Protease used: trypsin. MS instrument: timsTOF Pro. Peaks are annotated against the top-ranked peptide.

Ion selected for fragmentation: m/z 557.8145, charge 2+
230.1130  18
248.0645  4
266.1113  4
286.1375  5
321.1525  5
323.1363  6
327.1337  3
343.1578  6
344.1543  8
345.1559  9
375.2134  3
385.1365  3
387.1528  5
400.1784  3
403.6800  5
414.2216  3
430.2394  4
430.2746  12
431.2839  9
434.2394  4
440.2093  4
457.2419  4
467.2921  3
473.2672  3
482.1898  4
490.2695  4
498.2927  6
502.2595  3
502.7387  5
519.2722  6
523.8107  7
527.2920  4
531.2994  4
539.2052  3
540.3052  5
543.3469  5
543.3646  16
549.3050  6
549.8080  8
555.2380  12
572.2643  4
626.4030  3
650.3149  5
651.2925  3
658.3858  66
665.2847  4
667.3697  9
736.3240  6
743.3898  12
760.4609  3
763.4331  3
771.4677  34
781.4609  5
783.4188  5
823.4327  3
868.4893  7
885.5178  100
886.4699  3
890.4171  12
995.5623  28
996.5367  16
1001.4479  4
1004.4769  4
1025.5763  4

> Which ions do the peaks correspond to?
- 230.1130: b(2)
- 286.1375: int DLG
- 327.1337: b(3)-NH3
- 343.1578: int NID
- 344.1543: b(3)
- 430.2746: y(4)
- 440.2093: b(4)-NH3
- 457.2419: b(4)
- 543.3646: y(5)
- 549.3050: precursor-NH3(2+)
- 549.8080: precursor-NH3(2+) iso1
- 555.2380: b(5)-NH3
- 572.2643: b(5)
- 658.3858: y(6)
- 771.4677: y(7)
- 823.4327: b(8)-H2O
- 868.4893: y(8)-NH3
- 885.5178: y(8)
- 995.5623: y(9)-H2O
- 996.5367: y(9)-NH3

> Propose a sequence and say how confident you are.
TQNIDLGVVR
How sure: high

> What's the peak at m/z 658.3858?
The peak at m/z 658.3858 is the ion y(6), which here means the last 6 residues (DLGVVR), charge 1+.

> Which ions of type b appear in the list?
b2, b3, b4 and b5.

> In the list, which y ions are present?
y4, y5, y6, y7 and y8.